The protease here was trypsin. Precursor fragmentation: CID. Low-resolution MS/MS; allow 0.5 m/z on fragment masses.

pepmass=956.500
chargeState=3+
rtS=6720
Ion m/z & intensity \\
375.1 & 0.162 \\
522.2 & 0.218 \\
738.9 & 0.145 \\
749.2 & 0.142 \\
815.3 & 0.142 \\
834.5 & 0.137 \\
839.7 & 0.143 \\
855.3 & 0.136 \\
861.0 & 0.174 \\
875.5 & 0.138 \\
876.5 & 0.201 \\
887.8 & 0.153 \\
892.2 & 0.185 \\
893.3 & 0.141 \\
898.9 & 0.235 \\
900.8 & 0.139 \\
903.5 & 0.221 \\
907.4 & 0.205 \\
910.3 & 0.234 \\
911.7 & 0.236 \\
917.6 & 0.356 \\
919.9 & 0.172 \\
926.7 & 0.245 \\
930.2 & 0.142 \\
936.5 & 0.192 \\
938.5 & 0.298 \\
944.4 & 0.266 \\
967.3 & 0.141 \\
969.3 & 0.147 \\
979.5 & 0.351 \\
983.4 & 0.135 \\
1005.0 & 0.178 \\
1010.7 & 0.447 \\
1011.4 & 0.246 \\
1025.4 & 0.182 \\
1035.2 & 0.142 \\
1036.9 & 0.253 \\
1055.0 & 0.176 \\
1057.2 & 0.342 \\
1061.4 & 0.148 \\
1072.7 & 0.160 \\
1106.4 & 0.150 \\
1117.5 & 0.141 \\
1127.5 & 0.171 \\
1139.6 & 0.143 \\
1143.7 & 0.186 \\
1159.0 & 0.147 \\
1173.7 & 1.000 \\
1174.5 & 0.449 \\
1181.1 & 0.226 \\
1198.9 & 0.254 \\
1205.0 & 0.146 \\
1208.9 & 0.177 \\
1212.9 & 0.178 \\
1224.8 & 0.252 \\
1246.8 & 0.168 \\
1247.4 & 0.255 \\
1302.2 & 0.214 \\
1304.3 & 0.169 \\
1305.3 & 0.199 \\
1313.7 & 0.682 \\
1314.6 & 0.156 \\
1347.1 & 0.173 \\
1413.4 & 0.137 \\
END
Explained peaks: y3 (375.1); y4 (522.2); y6 (749.2); y9 (1106.4); b10 (1127.5); b21^2+ (1173.7); b22^2+ (1247.4); y23^2+ (1313.7); b24^2+ (1347.1)
Best candidate: LQPNLYVVAELFTGSEELDNIFVTR (90%)
PTMs: none
Chemical formula: C131H203N31O41
Share of listed intensity explained: 21%
Observed mass: 2866.478 Da